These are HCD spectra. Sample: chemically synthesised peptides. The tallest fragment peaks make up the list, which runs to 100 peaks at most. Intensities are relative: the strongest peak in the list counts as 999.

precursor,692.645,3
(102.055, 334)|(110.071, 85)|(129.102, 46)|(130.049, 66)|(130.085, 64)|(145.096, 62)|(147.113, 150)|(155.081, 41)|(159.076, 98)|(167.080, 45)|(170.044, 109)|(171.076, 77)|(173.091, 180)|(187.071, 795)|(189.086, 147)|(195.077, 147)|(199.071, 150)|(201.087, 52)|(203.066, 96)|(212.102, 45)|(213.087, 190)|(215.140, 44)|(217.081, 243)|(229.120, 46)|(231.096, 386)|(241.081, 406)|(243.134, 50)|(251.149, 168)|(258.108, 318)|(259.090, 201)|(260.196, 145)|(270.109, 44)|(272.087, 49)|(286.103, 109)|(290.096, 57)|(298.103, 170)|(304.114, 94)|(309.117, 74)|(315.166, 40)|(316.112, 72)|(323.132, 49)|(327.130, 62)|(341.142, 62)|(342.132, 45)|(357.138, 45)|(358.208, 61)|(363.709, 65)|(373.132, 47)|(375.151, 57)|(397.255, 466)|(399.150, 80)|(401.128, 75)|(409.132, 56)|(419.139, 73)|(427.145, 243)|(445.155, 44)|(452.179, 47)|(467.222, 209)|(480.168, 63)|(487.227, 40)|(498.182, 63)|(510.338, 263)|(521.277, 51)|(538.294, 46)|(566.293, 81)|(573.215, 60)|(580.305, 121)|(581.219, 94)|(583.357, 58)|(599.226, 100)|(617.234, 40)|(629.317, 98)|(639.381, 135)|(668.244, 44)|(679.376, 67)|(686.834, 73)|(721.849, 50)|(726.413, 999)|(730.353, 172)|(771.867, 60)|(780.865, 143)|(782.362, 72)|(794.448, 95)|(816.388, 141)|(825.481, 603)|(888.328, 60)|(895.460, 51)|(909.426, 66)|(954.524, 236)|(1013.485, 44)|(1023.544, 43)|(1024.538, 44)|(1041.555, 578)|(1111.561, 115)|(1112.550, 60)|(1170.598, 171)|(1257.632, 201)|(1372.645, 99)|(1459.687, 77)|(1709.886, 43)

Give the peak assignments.
- y1, 147.113
- y2, 260.196
- y3, 397.255
- y4, 510.338
- y5, 639.381
- y6, 726.413
- y6^2, 363.709
- y7, 825.481
- y8, 954.524
- y9, 1041.555
- y9^2, 521.277
- y10, 1170.598
- y11, 1257.632
- y11^2, 629.317
- y12, 1372.645
- y12^2, 686.834
- y13, 1459.687
- y13^2, 730.353
- y14^2, 780.865
- y15^2, 816.388
- y17^2, 909.426
- b2, 259.090
- b3, 316.112
- b4, 445.155
- b6, 617.234
- y1-H2O, 129.102
- y1-NH3, 130.085
- y9-H2O, 1023.544
- y9-NH3, 1024.538
- y14-H2O^2, 771.867
- b2-H2O, 241.081
- b3-H2O, 298.103
- b4-H2O, 427.145
- b5-H2O, 498.182
- b6-H2O, 599.226
- b9-H2O, 888.328
- a1, 102.055
- a2, 231.096
- int. AT-CO, 145.096
- int. AT-H2O, 155.081
- int. EG-CO, 159.076
- int. TS-H2O, 171.076
- int. AT, 173.091
- int. EG, 187.071
- int. TS, 189.086
- int. SE-H2O, 199.071
- int. EA, 201.087
- int. SD, 203.066
- int. EI-CO, 215.140
- int. SE, 217.081
- int. EV, 229.120
- int. EI, 243.134
- int. IH, 251.149
- int. GEA, 258.108
- int. SDS-H2O, 272.087
- int. TSD-H2O, 286.103
- int. SDS, 290.096
- int. TSD, 304.114
- int. ATSD, 375.151
- int. SDSE, 419.139
- int. SEIH, 467.222
- immonium H, 110.071

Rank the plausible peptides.
EEGEATSDSESEVSEIHIK (confidence 99%)